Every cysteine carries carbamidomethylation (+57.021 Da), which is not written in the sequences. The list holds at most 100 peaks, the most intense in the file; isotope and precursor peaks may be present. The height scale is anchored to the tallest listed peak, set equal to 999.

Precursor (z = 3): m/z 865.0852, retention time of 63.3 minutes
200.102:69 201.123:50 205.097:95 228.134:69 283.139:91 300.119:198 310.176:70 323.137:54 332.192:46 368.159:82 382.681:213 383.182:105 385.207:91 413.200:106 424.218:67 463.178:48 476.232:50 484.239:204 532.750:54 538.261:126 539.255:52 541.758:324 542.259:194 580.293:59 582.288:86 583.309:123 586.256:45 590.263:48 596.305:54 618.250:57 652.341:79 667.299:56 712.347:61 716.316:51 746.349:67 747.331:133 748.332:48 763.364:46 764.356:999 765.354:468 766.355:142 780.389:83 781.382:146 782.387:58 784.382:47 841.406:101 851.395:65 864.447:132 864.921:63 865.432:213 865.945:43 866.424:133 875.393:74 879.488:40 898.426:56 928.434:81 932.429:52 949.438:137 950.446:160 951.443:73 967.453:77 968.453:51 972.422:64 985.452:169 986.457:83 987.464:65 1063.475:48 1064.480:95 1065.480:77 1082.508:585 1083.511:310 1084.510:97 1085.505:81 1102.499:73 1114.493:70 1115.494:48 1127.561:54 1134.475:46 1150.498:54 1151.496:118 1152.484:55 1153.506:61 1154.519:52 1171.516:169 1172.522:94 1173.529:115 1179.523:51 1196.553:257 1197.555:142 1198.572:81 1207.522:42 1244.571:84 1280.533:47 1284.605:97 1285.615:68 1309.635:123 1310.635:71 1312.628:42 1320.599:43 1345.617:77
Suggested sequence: QAPGQGLEWM[+15.9949]GIINPSGGSTSYAQK
P(correct): 0.99
Mods: oxidation on M10 | Elemental formula: C112H173N31O38S | Precursor mass error: +2.3 ppm | Explained intensity: 58% | Bond coverage: 15 of 24 | Taxon: Homo sapiens
Peak assignments: 200.102 b2; 228.134 int IN; 283.139 int PGQ; 532.750 y11-H2O^2; 539.255 b6; 541.758 y11^2; 542.259 y11^2+i; 582.288 int PGQGLE; 590.263 y12-NH3^2; 596.305 y5; 652.341 b7; 763.364 b8-H2O; 764.356 b8-NH3; 765.354 b8-NH3+i; 766.355 b8-NH3+2i; 781.382 b8; 782.387 b8+i; 784.382 y7; 841.406 y8; 898.426 y9; 950.446 b9-NH3; 951.443 b9-NH3+i; 967.453 b9; 968.453 b9+i; 985.452 y10; 986.457 y10+i; 987.464 y10+2i; 1082.508 y11; 1083.511 y11+i; 1084.510 y11+2i; 1085.505 y11+3i; 1114.493 b10; 1115.494 b10+i; 1153.506 b11-H2O; 1154.519 b11-H2O+i; 1171.516 b11; 1172.522 b11+i; 1173.529 b11+2i; 1179.523 y12-NH3; 1196.553 y12; 1197.555 y12+i; 1284.605 b12; 1285.615 b12+i; 1309.635 y13; 1310.635 y13+i

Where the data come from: Sample origin: Homo sapiens. The digestion used trypsin. Fragmented using HCD.